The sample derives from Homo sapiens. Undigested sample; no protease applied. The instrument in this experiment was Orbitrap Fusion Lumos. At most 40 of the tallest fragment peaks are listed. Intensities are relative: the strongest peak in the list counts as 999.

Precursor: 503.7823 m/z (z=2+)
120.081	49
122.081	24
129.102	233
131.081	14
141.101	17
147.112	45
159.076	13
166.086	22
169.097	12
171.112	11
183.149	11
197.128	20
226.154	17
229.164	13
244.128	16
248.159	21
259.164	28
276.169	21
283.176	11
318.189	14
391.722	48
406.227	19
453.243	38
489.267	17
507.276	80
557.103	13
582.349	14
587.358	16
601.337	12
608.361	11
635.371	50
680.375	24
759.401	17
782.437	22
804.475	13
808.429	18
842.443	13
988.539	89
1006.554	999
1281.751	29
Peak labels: 120.081 is imm F; 129.102 is y1-H2O; 147.112 is y1; 197.128 is a2; 248.159 is y2; 318.189 is y6++; 391.722 is y7++; 406.227 is y4; 489.267 is y5-H2O; 507.276 is y5; 601.337 is b5; 635.371 is y6; 759.401 is b7; 782.437 is y7; 842.443 is b8-H2O; 1006.554 is p
Candidates, best first:
* [-17.0265]-QIFKTSATK (99%)
Modifications: cyclisation to pyroglutamate on the N-terminus
Share of listed intensity explained: 77%
Protein: ADP-ribosylation factor-like protein 1 (ARL1, P40616)
Protein positions: 154-162
Organism: Homo sapiens
Precursor neutral mass: 1005.550 Da
Residues the ladder does not order: Q1-I2, S6-A7